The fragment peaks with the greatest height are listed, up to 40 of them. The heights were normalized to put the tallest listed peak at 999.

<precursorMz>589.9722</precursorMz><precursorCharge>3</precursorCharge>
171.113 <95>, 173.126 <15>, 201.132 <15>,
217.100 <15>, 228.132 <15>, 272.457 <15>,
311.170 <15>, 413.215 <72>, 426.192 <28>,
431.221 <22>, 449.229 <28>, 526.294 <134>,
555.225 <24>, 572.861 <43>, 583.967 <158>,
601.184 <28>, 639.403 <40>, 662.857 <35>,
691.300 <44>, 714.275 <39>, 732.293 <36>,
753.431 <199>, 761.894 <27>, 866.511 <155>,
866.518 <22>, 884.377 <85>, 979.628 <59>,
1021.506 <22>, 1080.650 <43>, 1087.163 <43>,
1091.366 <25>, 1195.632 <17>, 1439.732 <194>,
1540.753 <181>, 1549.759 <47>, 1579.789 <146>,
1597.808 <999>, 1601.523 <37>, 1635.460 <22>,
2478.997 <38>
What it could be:
1. GLGTDEDTIINIITHR: confident
Modified residues: none
Matched intensity: 79%
From protein: Annexin (Annexin A6, A0A5N4EE83)
Order taken from the database: G1-L2, T14-R16
Assignments: y14 at 1597.808, y6 at 753.431, y12 at 1439.732, y13 at 1540.753, p-H2O³⁺ at 583.967, y14-H2O at 1579.789, y4 at 526.294, b2 at 171.113, b9-H2O at 884.377, y3 at 413.215, y8 at 979.628, y9 at 1080.650, y5 at 639.403, y11²⁺ at 662.857, b5-H2O at 426.192, y13-H2O²⁺ at 761.894, b6-H2O at 555.225, y7 at 866.518, y10 at 1195.632, b3 at 228.132, b4-H2O at 311.170

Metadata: Origin (species): Camelus dromedarius. Recorded for this sample: material: cells. Digestion protease: trypsin. For these measurements the instrument was TripleTOF 5600.